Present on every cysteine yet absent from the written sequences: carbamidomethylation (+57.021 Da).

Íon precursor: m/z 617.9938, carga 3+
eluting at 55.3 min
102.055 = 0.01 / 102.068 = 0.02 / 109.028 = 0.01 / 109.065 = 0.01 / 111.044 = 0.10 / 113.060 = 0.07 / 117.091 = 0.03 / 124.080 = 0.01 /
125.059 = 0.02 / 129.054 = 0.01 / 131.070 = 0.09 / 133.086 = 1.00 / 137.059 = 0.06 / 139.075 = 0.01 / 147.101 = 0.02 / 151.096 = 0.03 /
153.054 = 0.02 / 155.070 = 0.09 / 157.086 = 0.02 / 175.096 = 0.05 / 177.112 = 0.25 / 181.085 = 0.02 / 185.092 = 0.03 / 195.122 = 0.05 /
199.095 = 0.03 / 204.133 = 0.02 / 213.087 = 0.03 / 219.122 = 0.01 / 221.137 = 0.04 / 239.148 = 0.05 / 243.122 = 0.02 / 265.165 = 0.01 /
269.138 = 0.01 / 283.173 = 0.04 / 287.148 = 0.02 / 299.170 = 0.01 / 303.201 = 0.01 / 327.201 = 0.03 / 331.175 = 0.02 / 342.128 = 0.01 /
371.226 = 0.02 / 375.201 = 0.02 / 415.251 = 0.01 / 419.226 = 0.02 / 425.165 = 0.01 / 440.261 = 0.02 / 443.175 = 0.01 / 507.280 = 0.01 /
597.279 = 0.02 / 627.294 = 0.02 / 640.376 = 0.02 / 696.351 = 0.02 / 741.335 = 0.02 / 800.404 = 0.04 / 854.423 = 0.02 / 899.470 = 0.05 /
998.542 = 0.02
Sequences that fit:
#1 DPETLANLVVCSLHVGK (90%)
Mods: only the fixed ones
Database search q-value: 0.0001
Order taken from the database: D1-P2, L5-A6, S12-L13, G16-K17
Peak labels: {"y2 +GK": 204.133, "y3 +V": 303.201, "y4 +H": 440.261, "y6 +SL": 640.376, "y7 +C": 800.404, "y8 +V": 899.470, "y9 +V": 998.542, "b2 +DP": 213.087, "b3 +E": 342.128, "b4 +T": 443.175, "b6 +LA": 627.294, "b7 +N": 741.335, "b8 +L": 854.423, "b4-H2O": 425.165, "a2": 185.092, "Imm-E": 102.055}

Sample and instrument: The biological source of the sample is Arabidopsis thaliana. Sample conditions: material: anthers; time: flower stage 12-15; genotype: QQS overexpression (35S:QQS-GFP); extract: anti-GFP immunoprecipitation. The protein sample was treated with trypsin for digestion. Run on LTQ, fragmented with HCD.